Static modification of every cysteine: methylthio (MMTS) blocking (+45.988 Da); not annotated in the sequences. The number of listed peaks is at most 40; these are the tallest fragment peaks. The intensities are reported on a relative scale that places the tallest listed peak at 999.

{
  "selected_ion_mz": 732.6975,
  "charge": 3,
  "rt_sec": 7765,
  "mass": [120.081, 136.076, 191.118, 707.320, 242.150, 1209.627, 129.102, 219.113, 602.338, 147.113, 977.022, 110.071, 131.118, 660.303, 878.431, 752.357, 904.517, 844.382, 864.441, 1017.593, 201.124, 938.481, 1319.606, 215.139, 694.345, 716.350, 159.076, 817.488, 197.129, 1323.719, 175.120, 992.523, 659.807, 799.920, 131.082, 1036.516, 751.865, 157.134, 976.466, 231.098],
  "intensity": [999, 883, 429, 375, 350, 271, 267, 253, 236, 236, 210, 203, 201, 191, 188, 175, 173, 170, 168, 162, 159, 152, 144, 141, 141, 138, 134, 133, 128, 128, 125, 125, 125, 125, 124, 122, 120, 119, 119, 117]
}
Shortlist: {"SAYFELVSALCQHVPQVMK": "90%"}
Molecular formula: C98H154N24O27S3 | Monoisotopic mass: 2195.0577 Da | Mass error: +5.9 ppm | Source protein: E3 ubiquitin-protein ligase listerin (Ltn1, F1M9Q3) | Species: Rattus norvegicus | Order taken from the database: S1-A2, Y3-F4, L6-V14, P15-M18
Fragment ions: 110.071 imm(H); 120.081 imm(F); 129.102 y1-H2O+; 131.082 a2+; 136.076 imm(Y); 147.113 y1+; 159.076 b2+; 602.338 y5+; 799.920 y14++; 864.441 y15++

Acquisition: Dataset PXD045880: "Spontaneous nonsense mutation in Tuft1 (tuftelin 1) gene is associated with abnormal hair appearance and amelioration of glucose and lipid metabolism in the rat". The sample was prepared from Rattus norvegicus. Experimental condition: strain: BXH6 recombinant inbred; material: liver; genotype: wild type. Proteins were proteolysed with trypsin. The instrument in this experiment was Orbitrap Exploris 480; ions were fragmented by HCD.